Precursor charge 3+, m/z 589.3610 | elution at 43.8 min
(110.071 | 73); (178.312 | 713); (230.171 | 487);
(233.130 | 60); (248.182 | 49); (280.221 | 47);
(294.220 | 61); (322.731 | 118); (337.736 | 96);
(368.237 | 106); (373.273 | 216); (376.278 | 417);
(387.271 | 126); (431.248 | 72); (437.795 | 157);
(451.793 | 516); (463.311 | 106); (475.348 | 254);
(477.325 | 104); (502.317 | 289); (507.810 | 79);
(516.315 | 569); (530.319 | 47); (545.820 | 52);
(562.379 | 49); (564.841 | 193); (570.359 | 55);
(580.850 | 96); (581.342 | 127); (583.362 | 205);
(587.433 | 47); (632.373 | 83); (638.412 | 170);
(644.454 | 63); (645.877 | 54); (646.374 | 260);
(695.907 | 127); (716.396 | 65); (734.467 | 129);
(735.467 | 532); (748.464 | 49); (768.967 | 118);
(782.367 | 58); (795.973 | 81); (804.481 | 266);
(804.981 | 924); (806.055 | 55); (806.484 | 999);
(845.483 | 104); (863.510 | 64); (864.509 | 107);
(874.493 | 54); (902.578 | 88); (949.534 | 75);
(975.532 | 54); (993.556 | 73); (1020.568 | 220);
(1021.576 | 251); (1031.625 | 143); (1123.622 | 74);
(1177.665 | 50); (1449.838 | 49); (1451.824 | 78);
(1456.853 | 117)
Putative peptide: [+229.1629]-K[+229.1629]SVEEPYVK[+229.1629]
Conf.: 0.99
Formula: C73[13C]12H139N14[15N]3O22 | Calculated monoisotopic mass: 1765.0594 Da | Share of listed intensity explained: 41% | Protein's organism: Arabidopsis thaliana | Observed mass: 1765.061 Da
Labelled peaks: y(1) 376.278, y(2) 475.348, y(3) 638.412, y(4) 735.467, y(4)++ 368.237, y(5) 864.509, y(6) 993.556, b(1) 587.433, b(1)++ 294.220, b(2)++ 337.736, b(3)++ 387.271, b(4) 902.578, b(4)++ 451.793, b(5) 1031.625, b(5)++ 516.315, b(6)++ 564.841, b(7)++ 646.374, b(8)++ 695.907, prec-H2O+++ 583.362, cleaved tag 230.171
Looks chimeric with: [+229.1629]-GK[+229.1629]PYEGSITK[+229.1629], charge 3, m/z 589.69; its peaks: y(2) 477.325, b(2) 644.454, y(5) 734.467, y(6) 863.510, y(8) 1123.622, b(7) 1177.665

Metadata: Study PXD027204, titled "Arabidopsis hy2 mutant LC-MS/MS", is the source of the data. Organism: Arabidopsis thaliana. Protease: trypsin. Precursors were fragmented using HCD; instrument: Orbitrap Fusion Lumos.